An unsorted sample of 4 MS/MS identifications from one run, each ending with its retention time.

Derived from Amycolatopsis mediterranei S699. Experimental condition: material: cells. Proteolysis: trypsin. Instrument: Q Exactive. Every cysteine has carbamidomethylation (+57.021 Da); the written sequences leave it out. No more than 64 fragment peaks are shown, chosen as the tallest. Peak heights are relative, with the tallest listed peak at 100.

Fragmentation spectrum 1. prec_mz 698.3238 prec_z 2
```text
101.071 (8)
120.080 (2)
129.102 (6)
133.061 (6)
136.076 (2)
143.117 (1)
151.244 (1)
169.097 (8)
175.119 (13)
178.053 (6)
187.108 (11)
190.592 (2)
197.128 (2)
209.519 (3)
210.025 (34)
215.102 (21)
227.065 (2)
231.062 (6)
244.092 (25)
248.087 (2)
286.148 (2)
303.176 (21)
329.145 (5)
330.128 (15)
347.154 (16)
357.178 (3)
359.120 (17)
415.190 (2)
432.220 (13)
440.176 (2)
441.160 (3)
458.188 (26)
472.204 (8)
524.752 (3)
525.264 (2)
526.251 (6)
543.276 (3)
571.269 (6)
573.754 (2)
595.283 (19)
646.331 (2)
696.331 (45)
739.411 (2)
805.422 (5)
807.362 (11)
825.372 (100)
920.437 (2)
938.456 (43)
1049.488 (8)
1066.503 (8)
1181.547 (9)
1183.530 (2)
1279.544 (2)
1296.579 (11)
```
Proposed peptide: VDDQIETYEQR - secure
Peak identities:
175.119 → y1+
303.176 → y2+
432.220 → y3+
595.283 → y4+
696.331 → y5+
825.372 → y6+
938.456 → y7+
1066.503 → y8+
1181.547 → y9+
1296.579 → y10+
215.102 → b2+
330.128 → b3+
458.188 → b4+
571.269 → b5+
286.148 → y2-NH3+
415.190 → y3-NH3+
807.362 → y6-H2O+
920.437 → y7-H2O+
1049.488 → y8-NH3+
524.752 → y8-H2O++
1279.544 → y10-NH3+
440.176 → b4-H2O+
441.160 → b4-NH3+
187.108 → a2+
543.276 → a5+
231.062 → internal DD
244.092 → internal DQ
357.178 → internal DQI
359.120 → internal DDQ
472.204 → internal DDQI
101.071 → immonium Q
136.076 → immonium Y
Elution time: 36.7 minutes

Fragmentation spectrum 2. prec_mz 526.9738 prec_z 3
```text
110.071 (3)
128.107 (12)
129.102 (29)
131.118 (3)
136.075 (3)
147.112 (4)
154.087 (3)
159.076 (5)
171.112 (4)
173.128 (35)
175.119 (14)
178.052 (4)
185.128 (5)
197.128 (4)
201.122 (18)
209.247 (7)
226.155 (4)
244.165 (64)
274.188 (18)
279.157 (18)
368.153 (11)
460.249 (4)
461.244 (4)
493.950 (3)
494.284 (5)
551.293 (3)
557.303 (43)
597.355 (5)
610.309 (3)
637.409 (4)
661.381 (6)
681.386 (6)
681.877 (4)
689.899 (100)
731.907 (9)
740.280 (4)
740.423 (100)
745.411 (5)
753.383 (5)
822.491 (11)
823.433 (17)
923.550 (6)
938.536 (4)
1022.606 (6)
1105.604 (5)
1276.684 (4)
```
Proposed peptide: VTGQVRPVGKPGEVR - secure
Peak identities:
175.119 → y1+
274.188 → y2+
460.249 → y4+
557.303 → y5+
279.157 → y5++
938.536 → y9+
597.355 → y11++
661.381 → y12++
689.899 → y13++
740.423 → y14++
493.950 → y14+++
201.122 → b2+
1022.606 → b10+
681.386 → y13-NH3++
731.907 → y14-NH3++
173.128 → a2+
159.076 → internal TG
197.128 → internal PV
226.155 → internal KP
494.284 → y14+++ iso1
Elution time: 25.8 minutes

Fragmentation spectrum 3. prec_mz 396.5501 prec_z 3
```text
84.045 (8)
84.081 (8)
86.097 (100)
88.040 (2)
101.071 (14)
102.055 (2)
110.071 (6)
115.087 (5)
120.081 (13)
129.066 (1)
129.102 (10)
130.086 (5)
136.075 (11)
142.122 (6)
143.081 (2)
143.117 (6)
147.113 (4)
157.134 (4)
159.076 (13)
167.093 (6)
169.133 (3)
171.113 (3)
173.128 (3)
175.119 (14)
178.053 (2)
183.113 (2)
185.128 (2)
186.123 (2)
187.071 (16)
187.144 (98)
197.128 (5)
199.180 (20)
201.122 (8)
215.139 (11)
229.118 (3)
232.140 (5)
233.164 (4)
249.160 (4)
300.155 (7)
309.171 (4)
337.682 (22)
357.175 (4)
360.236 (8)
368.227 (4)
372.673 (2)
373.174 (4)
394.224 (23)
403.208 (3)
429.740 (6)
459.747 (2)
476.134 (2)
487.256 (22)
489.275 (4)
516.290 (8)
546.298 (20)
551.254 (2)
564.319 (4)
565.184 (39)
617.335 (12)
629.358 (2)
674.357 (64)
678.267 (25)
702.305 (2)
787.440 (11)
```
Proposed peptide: TIDALGAGEKGR - secure
Peak identities:
175.119 → y1+
232.140 → y2+
360.236 → y3+
489.275 → y4+
546.298 → y5+
617.335 → y6+
309.171 → y6++
674.357 → y7+
337.682 → y7++
787.440 → y8+
394.224 → y8++
429.740 → y9++
487.256 → y10++
215.139 → b2+
197.128 → b2-H2O+
187.144 → a2+
101.071 → internal GA-CO
129.066 → internal GA
143.117 → internal LG-CO
157.134 → internal AL-CO
159.076 → internal DA-CO
171.113 → internal LG
185.128 → internal AL
186.123 → internal KG
187.071 → internal DA
201.122 → internal ID-CO
229.118 → internal ID
300.155 → internal IDA
357.175 → internal DALG
84.045 → immonium E-H2O
84.081 → immonium K-NH3
86.097 → immonium L/I
88.040 → immonium D
102.055 → immonium E
Elution time: 34.2 minutes

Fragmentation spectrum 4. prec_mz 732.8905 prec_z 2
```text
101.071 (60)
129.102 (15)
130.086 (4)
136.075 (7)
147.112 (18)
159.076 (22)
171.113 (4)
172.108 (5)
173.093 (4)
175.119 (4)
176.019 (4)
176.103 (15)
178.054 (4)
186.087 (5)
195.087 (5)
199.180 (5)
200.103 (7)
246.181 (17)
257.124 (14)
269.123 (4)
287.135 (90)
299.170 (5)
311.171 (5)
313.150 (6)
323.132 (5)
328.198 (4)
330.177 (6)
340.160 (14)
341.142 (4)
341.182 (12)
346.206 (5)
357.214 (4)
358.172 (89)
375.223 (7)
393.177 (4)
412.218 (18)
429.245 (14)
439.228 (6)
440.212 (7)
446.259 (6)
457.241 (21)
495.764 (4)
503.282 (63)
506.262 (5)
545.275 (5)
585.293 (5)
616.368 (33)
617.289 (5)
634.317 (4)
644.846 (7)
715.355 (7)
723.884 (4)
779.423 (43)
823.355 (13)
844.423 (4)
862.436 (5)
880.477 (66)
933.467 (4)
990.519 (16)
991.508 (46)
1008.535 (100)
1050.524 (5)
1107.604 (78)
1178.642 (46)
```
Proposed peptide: TGQAVQTYIGAEVK - secure
Peak identities:
147.112 → y1+
246.181 → y2+
375.223 → y3+
446.259 → y4+
503.282 → y5+
616.368 → y6+
779.423 → y7+
880.477 → y8+
1008.535 → y9+
1107.604 → y10+
1178.642 → y11+
159.076 → b2+
287.135 → b3+
358.172 → b4+
457.241 → b5+
585.293 → b6+
129.102 → y1-H2O+
130.086 → y1-NH3+
357.214 → y3-H2O+
990.519 → y9-H2O+
991.508 → y9-NH3+
495.764 → y9-H2O++
644.846 → y12-H2O++
269.123 → b3-H2O+
340.160 → b4-H2O+
341.142 → b4-NH3+
439.228 → b5-H2O+
440.212 → b5-NH3+
330.177 → a4+
429.245 → a5+
723.884 → parent-H2O++
171.113 → internal AV
172.108 → internal QA-CO
186.087 → internal GQ
200.103 → internal QA
257.124 → internal GQA
299.170 → internal QAV
393.177 → internal QTY
506.262 → internal QTYI
101.071 → immonium Q
136.075 → immonium Y
Elution time: 37.2 minutes